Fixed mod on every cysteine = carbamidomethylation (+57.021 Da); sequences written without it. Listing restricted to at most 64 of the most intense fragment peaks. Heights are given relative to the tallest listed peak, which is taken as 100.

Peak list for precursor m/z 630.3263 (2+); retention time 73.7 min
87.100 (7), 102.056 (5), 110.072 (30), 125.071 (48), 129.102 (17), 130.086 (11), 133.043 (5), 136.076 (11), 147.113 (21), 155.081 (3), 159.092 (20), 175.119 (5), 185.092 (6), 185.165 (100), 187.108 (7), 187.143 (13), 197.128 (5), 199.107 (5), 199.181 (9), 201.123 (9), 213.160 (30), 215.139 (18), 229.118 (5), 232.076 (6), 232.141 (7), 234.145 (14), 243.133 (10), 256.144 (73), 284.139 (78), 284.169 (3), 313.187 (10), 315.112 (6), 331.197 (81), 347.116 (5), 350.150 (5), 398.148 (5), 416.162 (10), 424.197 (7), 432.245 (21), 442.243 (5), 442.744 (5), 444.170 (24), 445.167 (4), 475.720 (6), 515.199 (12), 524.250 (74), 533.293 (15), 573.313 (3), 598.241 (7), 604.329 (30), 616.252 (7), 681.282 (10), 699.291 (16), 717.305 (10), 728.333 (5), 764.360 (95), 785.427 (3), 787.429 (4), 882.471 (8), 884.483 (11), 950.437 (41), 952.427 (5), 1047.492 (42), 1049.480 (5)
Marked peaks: 147.113 is y1+ +K, 234.145 is y2+ +S, 331.197 is y3+ +P, 432.245 is y4+ +T, 533.293 is y5+ +T, 604.329 is y6+ +A, 764.360 is y7+ +C, 950.437 is y8+ +W, 475.720 is y8++, 1047.492 is y9+ +P, 524.250 is y9++, 213.160 is b2+ +IV, 129.102 is y1-H2O+, 130.086 is y1-NH3+, 313.187 is y3-H2O+, 185.165 is a2+, 185.092 is PS internal, 197.128 is VP internal, 199.107 is TP internal, 232.076 is CA internal, 256.144 is PW-CO internal, 284.139 is PW internal, 347.116 is WC internal, 444.170 is PWC internal, 616.252 is PWCAT internal, 717.305 is PWCATT internal, 133.043 is imm C(cam), 159.092 is imm W
Peptide candidates:
1) IVPWCATTPSK - 99%
PTMs: only the fixed ones
Molecular formula: C57H90N14O16S
Precursor error: +0.0 ppm
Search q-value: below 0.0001
Observed mass: 1258.638 Da

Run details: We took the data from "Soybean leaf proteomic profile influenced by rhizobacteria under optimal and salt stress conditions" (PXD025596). The sample analysed here came from Glycine max. Sample conditions: material: leaf; setting: growth chamber, vermiculite; time: 28 days after planting. The digesting enzyme was trypsin. Instrument = Q Exactive HF.